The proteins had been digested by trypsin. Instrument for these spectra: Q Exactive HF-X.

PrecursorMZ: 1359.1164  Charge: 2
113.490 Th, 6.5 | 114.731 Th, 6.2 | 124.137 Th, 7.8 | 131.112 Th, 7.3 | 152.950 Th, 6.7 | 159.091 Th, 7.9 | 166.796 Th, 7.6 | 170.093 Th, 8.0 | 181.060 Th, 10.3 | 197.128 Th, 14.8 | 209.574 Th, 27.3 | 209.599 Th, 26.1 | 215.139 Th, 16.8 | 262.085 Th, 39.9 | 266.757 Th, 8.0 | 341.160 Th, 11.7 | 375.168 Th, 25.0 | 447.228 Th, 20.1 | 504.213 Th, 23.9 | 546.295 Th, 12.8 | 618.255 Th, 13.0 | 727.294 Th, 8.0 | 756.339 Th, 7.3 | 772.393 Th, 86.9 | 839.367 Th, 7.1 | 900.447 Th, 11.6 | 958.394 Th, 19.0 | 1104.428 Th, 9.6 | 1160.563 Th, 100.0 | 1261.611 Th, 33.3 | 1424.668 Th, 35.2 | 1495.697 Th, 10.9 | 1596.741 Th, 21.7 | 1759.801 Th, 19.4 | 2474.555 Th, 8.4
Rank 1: NM[Oxidation]LENPGWYTAYTPYQPEVSQGR
How sure: very high, 99%
Calculated monoisotopic mass: 2716.2228 Da
Precursor mass error: -1.7 ppm
Matched intensity: 73%
Bond coverage: 14 of 22
Precursor neutral mass: 2716.218 Da
Fragment annotation: W immonium 159.09, b2 262.09, PGW internal 341.16, b3 375.17, y4 447.23, b4 504.21, y5 546.30, b5 618.26, y7 772.39, y8 900.45, b8 958.39, b9-17 1104.43, y10 1160.56, y11 1261.61, y12 1424.67, y13 1495.70, y14 1596.74, y15 1759.80